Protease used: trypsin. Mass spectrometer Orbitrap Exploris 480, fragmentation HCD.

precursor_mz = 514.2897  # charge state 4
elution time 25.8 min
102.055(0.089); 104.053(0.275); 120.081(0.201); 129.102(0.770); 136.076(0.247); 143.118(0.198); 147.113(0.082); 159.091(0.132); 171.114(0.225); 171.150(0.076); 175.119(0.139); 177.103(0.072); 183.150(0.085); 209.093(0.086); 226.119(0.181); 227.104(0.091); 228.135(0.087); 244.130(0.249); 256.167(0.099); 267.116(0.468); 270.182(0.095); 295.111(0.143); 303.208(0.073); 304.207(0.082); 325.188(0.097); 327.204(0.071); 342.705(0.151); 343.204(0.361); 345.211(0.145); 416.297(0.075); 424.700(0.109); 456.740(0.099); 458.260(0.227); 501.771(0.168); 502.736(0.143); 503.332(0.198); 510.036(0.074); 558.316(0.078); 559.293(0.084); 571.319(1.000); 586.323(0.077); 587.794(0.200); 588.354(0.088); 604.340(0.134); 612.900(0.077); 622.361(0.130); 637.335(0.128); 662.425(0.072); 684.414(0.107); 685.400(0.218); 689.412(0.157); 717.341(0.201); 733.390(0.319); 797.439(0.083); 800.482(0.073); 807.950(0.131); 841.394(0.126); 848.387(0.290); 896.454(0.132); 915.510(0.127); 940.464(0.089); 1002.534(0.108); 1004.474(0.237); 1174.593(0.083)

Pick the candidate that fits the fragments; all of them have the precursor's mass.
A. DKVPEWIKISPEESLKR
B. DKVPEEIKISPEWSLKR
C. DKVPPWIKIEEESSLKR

B. Matched b and y ions per candidate: 9 for A, 16 for B and 9 for C.

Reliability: 0.99
Peak annotations: 571.319: y14+++; 343.204: b3; 244.130: b2; 458.260: y7++; 503.332: y4; 226.119: b2-H2O; 501.771: y8++; 689.412: y5; 345.211: y5++; 175.119: y1; 604.340: y15+++; 159.091: imm. W; 807.950: y13++; 622.361: y10++; 915.510: y7; 1002.534: y8; 325.188: b3-H2O; 227.104: b2-NH3; 102.055: imm. E; 558.316: y9++; 416.297: y3; 510.036: p-NH3++++
Likely interfering peptide: VAVVGIGVMGYNHAR (3+, m/z 514.95): 171.114: b2; 270.182: b3; 717.341: y6; 848.387: y7; 1004.474: y9